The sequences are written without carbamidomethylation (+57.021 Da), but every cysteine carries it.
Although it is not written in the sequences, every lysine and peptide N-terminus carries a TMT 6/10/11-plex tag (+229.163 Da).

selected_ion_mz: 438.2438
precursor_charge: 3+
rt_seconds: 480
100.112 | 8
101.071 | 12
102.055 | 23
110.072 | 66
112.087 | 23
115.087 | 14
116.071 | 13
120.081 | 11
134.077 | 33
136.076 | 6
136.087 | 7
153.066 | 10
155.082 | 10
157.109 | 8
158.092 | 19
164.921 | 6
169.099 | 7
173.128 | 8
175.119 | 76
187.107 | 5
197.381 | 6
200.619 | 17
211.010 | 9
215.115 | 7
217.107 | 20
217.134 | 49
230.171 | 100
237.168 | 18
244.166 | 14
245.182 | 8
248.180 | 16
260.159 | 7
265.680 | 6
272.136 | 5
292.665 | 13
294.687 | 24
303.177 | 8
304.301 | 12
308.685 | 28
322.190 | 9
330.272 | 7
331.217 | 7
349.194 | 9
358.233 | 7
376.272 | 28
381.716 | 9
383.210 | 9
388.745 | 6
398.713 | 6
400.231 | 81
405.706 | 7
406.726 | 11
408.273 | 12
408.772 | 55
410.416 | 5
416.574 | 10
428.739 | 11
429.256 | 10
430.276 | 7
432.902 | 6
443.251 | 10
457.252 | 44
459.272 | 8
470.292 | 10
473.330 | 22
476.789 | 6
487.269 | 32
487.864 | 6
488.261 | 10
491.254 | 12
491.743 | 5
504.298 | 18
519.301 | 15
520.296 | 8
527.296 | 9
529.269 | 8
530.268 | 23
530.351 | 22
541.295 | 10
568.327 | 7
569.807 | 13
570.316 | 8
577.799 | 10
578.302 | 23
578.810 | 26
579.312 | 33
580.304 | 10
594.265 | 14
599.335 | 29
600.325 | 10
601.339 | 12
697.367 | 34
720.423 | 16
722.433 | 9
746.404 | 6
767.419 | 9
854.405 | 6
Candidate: TREPAEPAGR
Conf.: confident
Other possibilities: none found
PTMs: only the fixed ones | Formula: C52[13C]4H94N17[15N]O18 | Calculated monoisotopic mass: 1311.7098 Da | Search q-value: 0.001 | Source protein: Small nuclear RNA activating complex, polypeptide 1 (Snapc1, A0ABK0LXW8) | Residues: 358-367 | Organism: Rattus norvegicus
Explained peaks: 102.055 (E immonium), 112.087 (R-17 immonium), 157.109 (y1-18), 158.092 (y1-17), 175.119 (y1), 200.619 (y4^2+), 215.115 (y2-17), 230.171 (tag ion), 244.166 (b2^2+), 303.177 (y3), 308.685 (b3^2+), 331.217 (b1), 383.210 (y4-17), 400.231 (y4), 457.252 (b6^2+), 470.292 (b2-17), 529.269 (y5), 541.295 (b8^2+), 569.807 (b9^2+), 599.335 (b3-17), 697.367 (y7), 767.419 (b5-17)

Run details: The sample derives from Rattus norvegicus. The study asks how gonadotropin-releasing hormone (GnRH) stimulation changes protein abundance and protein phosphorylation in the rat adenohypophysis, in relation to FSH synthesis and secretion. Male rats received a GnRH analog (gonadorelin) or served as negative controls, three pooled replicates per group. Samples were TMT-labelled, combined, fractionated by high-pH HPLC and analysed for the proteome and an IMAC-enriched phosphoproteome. Sample details: material: adenohypophysis; multiplexed conditions: negative control and GnRH (gonadorelin) treated. Digestion of the proteins employed trypsin. The mass spectrometer used was Q Exactive HF, with HCD as the fragmentation method.